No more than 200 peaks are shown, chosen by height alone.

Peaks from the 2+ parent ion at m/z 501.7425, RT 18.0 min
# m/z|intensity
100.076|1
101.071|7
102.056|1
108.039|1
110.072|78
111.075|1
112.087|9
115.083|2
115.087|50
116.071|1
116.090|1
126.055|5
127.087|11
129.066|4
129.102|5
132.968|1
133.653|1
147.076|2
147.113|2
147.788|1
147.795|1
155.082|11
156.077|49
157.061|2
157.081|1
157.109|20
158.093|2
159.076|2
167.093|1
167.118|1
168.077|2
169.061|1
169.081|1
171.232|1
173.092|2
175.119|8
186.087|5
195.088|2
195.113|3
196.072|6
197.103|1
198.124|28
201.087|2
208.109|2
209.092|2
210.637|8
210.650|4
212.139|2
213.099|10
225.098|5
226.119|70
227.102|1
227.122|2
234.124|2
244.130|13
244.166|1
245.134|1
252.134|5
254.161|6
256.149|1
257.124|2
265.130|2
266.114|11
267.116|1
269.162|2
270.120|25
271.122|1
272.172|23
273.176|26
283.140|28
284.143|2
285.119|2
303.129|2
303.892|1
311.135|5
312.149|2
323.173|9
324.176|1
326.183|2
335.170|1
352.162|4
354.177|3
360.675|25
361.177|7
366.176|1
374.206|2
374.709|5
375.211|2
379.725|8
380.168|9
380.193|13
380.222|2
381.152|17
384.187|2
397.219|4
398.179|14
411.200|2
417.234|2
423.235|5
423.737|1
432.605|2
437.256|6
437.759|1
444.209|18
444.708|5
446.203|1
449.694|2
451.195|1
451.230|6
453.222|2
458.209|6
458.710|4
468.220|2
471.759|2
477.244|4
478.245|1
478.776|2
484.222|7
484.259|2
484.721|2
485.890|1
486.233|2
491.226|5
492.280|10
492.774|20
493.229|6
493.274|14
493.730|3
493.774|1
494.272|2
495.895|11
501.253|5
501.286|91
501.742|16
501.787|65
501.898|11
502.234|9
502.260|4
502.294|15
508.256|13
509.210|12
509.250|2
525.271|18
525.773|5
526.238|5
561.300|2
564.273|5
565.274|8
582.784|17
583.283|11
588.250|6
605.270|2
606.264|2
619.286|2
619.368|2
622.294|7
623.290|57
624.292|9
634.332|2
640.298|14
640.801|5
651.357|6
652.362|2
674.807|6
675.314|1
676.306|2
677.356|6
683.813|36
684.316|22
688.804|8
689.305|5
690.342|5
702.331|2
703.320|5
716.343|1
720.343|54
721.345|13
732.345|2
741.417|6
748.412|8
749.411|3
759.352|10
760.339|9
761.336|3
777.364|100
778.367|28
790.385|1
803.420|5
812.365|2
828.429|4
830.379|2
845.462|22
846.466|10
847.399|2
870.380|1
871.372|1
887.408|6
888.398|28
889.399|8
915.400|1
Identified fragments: 156.077 = y1 +H, 213.099 = y2 +G, 270.120 = y3 +G, 398.179 = y4 +Q, 526.238 = y5 +Q, 623.290 = y6 +P, 312.149 = y6++, 720.343 = y7 +P, 360.675 = y7++, 777.364 = y8 +G, 226.119 = b2 +PQ, 283.140 = b3 +G, 380.193 = b4 +P, 477.244 = b5 +P, 790.385 = b8 +QQG, 847.399 = b9 +G, 195.088 = y2-H2O, 380.168 = y4-H2O, 381.152 = y4-NH3, 509.210 = y5-NH3, 606.264 = y6-NH3, 703.320 = y7-NH3, 352.162 = y7-NH3++, 760.339 = y8-NH3, 888.398 = y9-NH3, 208.109 = b2-H2O, 209.092 = b2-NH3, 265.130 = b3-H2O, 266.114 = b3-NH3, 716.343 = b7-NH3, 830.379 = b9-NH3, 198.124 = a2, 493.229 = precursor-NH3++, 501.742 = precursor++, 127.087 = internal-GP-CO, 155.082 = internal-GP, 158.093 = internal-QG-CO, 167.118 = internal-PP-CO, 186.087 = internal-QG, 195.113 = internal-PP, 252.134 = internal-GPP, 257.124 = internal-QQ, 323.173 = internal-PPQ, 354.177 = internal-PQQ, 411.200 = internal-PQQG, 451.230 = internal-PPQQ, 468.220 = internal-PQQGG, 508.256 = internal-PPQQG, 565.274 = internal-PPQQGG, 101.071 = Imm-Q, 110.072 = Imm-H, 111.075 = Imm-H isotope, 157.081 = y1 isotope, 227.122 = b2 isotope, 267.116 = b3-NH3 isotope, 271.122 = y3 isotope, 284.143 = b3 isotope, 324.176 = internal-PPQ isotope, 361.177 = y7++ isotope, 478.245 = b5 isotope, 493.730 = precursor-NH3++ isotope, 624.292 = y6 isotope, 721.345 = y7 isotope, 761.336 = y8-NH3 isotope, 778.367 = y8 isotope, 889.399 = y9-NH3 isotope
First choice: PQGPPQQGGH (confidence 99%)
PTMs: none; Elemental formula: C42H63N15O14; Monoisotopic mass: 1001.4679 Da; Explained intensity: 49%; Protein: Salivary acidic proline-rich phosphoprotein 1/2 (PRH1, P02810); Order not fixed by the main ion series: P1-Q2

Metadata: Taxon: Homo sapiens. The sample: material: stimulated saliva; extract: LysC and trypsin digest; method: nano-LC C18 reversed phase, Q Exactive HF, top12 DDA HCD. Fragmentation: HCD.